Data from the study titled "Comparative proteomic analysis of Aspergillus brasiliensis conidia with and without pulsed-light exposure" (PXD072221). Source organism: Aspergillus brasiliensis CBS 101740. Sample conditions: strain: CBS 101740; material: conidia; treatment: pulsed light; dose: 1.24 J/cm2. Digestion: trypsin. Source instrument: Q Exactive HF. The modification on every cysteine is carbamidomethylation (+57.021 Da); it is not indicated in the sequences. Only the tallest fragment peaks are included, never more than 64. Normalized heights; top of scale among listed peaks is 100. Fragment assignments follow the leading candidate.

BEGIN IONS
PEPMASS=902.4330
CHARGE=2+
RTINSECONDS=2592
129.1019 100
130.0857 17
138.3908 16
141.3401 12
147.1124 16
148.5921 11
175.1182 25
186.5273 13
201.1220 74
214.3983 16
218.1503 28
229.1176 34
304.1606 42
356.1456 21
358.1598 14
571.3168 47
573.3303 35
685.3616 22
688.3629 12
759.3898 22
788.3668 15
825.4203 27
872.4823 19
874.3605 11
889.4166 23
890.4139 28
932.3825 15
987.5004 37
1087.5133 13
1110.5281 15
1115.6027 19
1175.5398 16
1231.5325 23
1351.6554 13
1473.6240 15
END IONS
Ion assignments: y1 147.1124, y2 218.1503, y5 573.3303, y6 688.3629, y7 759.3898, y8 872.4823, y9 987.5004, y10 1115.6027, y14^2+ 788.3668, b2 229.1176, b3 358.1598, b8 932.3825, b11 1231.5325, b13 1473.6240, y1-H2O 129.1019, y1-NH3 130.0857, a2 201.1220
Plausible peptides:
  DIESDEKDLADQNIAK (firm)
Modifications: none
Calculated mass: 1802.8534 Da
Error: -1.1 ppm
Explained intensity: 57%
Bond coverage: 11 of 15
Protein match: MGS-like domain-containing protein (ASPBRDRAFT_44222, A0A1L9UI06)
Measured neutral mass: 1802.851 Da
Order taken from the database: D1-I2, S4-E6, Q12-N13
Apparently also in the isolation window: LKPEEYQGGTFTISNM[Oxidation]GM[Oxidation]NPAVER, 3+, precursor 901.09. Ions: y1 175.1182, y2 304.1606, y5 571.3168, y6 685.3616, y8 889.4166, b12 1351.6554